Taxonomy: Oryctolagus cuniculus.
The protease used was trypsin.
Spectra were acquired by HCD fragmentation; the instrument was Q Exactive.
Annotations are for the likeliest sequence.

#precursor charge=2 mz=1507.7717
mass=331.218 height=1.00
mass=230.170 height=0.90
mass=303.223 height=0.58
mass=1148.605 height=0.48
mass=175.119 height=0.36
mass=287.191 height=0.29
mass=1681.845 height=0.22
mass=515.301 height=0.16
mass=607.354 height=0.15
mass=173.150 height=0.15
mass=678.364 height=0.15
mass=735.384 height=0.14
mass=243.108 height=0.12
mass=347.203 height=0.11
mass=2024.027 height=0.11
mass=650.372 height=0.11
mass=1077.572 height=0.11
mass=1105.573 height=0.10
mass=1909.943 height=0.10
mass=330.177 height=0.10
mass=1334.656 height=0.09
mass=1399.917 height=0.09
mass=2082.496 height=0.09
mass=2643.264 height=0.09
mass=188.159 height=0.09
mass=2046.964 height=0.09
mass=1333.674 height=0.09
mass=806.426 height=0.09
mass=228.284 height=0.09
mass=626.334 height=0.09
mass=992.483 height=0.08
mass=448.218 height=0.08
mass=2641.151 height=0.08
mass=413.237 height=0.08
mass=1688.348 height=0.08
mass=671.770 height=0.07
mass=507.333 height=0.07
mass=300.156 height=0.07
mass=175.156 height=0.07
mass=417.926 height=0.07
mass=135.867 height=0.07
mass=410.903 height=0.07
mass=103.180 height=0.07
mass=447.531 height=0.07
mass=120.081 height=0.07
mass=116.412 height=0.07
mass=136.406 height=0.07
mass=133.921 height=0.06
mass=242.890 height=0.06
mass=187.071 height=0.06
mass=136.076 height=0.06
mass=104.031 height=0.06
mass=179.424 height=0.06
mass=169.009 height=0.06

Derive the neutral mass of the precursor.
3013.529 Da [(m/z − 1.00728) × 2].

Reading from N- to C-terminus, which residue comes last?
Arginine, written R.

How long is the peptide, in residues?
Number of residues: 26.

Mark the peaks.
120.08 -> F immonium | 136.08 -> Y immonium | 175.12 -> y1 | 187.07 -> internal GE | 230.17 -> whole tag | 243.11 -> internal NQ | 300.16 -> internal GEL | 303.22 -> a1 | 330.18 -> y3-NH3 | 331.22 -> b1 | 347.20 -> y3 | 413.24 -> internal GELL | 515.30 -> b3 | 607.35 -> y5 | 650.37 -> a4 | 678.36 -> b4 | 735.38 -> b5 | 806.43 -> b6 | 992.48 -> b8 | 1077.57 -> y9 | 1105.57 -> b9 | 1148.61 -> y10 | 1333.67 -> b11 | 1334.66 -> y12 | 1681.85 -> y15 | 1909.94 -> y17

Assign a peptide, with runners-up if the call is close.
(tmt)-TPSYGAGELLDFSLADAVNQEFLATR, probability 0.99